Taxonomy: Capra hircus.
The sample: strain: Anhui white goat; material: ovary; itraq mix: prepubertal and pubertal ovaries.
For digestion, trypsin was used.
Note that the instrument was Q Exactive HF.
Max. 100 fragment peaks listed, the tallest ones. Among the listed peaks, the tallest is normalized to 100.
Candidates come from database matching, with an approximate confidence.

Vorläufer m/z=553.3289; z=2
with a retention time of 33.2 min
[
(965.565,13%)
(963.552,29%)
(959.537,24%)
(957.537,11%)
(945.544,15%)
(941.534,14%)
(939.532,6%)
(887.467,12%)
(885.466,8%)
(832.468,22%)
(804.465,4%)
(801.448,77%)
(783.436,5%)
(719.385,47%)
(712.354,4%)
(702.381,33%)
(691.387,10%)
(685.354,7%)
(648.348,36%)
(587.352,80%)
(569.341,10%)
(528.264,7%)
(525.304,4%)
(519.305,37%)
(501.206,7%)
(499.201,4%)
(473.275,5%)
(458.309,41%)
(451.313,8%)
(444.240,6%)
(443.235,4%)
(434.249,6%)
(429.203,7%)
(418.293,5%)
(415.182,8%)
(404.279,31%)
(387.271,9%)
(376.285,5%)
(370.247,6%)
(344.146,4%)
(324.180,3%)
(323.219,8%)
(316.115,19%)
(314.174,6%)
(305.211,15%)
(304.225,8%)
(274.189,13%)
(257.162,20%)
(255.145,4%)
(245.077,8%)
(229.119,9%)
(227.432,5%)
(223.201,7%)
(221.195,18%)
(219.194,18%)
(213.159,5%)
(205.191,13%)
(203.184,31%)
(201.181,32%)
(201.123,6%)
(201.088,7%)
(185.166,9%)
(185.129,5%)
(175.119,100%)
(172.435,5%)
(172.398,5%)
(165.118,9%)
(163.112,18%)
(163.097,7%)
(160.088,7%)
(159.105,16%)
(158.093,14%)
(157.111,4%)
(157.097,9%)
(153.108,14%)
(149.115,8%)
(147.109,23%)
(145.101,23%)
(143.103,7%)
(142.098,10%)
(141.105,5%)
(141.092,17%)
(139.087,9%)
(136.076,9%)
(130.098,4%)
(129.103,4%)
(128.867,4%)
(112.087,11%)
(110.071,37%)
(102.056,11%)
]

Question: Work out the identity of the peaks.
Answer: 102.056 [imm(E)], 112.087 [imm(R-NH3)], 158.093 [y(1)-NH3], 175.119 [y(1)], 257.162 [y(2)-NH3], 274.189 [y(2)], 305.211 [whole tag], 314.174 [int. EAL], 316.115 [int. DEA], 370.247 [y(3)-NH3], 376.285 [a(1)], 387.271 [y(3)], 404.279 [b(1)], 458.309 [y(4)], 519.305 [b(2)], 569.341 [y(5)-H2O], 587.352 [y(5)], 648.348 [b(3)], 685.354 [y(6)-NH3], 702.381 [y(6)], 719.385 [b(4)], 832.468 [b(5)]

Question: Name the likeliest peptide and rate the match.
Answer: (itraq8)-VDEALVR
How sure: very strong, 99%

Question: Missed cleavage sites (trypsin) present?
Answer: No, none.